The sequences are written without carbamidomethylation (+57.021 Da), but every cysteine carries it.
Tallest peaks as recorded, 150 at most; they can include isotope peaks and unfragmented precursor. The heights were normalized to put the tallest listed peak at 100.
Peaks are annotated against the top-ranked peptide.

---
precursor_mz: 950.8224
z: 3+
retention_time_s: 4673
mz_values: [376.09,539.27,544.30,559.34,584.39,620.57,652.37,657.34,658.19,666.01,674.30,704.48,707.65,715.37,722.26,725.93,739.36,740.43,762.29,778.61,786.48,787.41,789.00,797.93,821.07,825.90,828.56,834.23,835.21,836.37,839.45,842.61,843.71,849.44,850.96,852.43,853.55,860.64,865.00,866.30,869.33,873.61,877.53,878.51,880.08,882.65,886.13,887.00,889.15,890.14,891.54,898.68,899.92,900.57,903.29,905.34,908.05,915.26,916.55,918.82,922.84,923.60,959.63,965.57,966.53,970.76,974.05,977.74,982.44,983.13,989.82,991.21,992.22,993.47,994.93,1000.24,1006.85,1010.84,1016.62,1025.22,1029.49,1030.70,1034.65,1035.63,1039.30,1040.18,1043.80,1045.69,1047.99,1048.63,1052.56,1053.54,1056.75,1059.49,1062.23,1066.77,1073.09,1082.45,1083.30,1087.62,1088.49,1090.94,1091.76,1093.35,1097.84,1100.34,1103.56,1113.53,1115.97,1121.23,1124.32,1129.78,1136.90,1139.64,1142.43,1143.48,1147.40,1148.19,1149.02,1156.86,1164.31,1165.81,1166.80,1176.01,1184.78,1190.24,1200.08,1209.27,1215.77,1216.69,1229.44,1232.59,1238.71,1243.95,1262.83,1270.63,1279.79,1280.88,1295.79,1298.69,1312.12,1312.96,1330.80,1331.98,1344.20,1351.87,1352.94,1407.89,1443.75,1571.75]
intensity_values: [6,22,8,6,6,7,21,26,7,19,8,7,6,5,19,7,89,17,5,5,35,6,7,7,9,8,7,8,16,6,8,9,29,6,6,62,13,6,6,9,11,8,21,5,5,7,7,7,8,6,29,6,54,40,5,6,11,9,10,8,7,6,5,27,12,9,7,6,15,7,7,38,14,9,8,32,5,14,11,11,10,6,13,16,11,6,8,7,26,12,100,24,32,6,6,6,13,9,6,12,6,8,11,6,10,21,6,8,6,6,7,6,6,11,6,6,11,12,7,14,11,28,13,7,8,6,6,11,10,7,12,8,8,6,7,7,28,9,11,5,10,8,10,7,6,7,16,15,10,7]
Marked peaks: y4 539.27, y5 652.37, y6 739.36, y7 852.43, y8 965.57, y9 1052.56, y10 1165.81, y11 1279.79, y12 1407.89, y12 2+ 704.48, y15 2+ 882.65, y19 2+ 1097.84, y22 2+ 1312.12, b5 657.34, b9 1087.62, b9 2+ 544.30, b11 2+ 666.01, b12 1443.75, b13 1571.75, b13 2+ 786.48, b14 2+ 843.71, b15 2+ 899.92, b17 2+ 1000.24, b18 2+ 1056.75, b19 2+ 1100.34, b20 2+ 1156.86, b22 2+ 1295.79, b23 2+ 1352.94, b17-H2O 2+ or y17 2+ 991.21, b5 M+1 658.19, y6 M+1 740.43, y7 M+1 853.55, y8 M+1 966.53, y9 M+1 1053.54, b9 M+1 1088.49, y10 M+1 1166.80, y11 M+1 1280.88
Possible identities:
* INCIRPDAFQDLQNLSLLSLYDNK 99%
Modified residues: only the fixed ones | Formula: C125H200N34O40S | Calculated mass: 2849.4382 Da | Precursor error: +2.5 ppm | Observed mass: 2849.445 Da | Order not shown by the fragments: I1-N2, C3-R5, P6-F9, Q10-D11, Y21-D22

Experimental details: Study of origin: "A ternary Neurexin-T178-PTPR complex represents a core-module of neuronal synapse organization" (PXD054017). Species listed for the study: Mus musculus and Rattus norvegicus. Recorded for this sample: material: brain membrane fraction; treatment: affinity purification with anti-NRX1-3; method: Orbitrap Elite, CID top10. The digestion used trypsin. Precursor fragmentation: CID. MS2 resolution: low (0.5 m/z tolerance).